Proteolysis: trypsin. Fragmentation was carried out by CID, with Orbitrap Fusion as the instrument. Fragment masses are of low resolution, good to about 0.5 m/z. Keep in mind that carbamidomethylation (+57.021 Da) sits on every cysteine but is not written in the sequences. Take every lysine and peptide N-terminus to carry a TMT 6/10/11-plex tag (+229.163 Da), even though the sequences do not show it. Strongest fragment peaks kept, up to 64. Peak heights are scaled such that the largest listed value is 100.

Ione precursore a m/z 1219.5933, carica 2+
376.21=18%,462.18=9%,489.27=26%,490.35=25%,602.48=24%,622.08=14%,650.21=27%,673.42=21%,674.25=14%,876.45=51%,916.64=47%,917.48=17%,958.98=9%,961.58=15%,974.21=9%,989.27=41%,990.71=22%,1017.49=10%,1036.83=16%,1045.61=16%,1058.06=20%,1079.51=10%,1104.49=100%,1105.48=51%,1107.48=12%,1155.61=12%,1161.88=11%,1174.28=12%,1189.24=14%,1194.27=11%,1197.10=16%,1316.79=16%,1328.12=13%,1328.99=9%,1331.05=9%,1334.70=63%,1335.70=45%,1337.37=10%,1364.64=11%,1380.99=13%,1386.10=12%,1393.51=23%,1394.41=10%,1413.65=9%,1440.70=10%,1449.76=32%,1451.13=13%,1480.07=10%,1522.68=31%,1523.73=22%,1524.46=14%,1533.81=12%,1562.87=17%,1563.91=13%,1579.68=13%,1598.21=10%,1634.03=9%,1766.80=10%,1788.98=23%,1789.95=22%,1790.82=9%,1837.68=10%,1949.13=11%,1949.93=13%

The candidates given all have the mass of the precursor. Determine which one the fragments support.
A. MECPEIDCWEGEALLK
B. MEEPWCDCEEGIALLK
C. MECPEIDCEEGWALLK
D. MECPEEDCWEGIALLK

It's C: MECPEIDCEEGWALLK.

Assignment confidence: firm, 99%
Explained peaks: y1 (376.21); y2 (489.27); y3 (602.48); y4 (673.42); y6 (916.64); y7 (1045.61); y9 (1334.70); y10 (1449.76); y11 (1562.87); y13 (1788.98); y14 (1949.13); b3 (650.21); b5 (876.45); b6 (989.27); b7 (1104.49); b9 (1393.51); b10 (1522.68); b11 (1579.68); y9-H2O (1316.79); a2 (462.18); a6 (961.58); y6 isotope (917.48); b7 isotope (1105.48); y9 isotope (1335.70); b9 isotope (1394.41); b10 isotope (1523.73); y11 isotope (1563.91); y13 isotope (1789.95)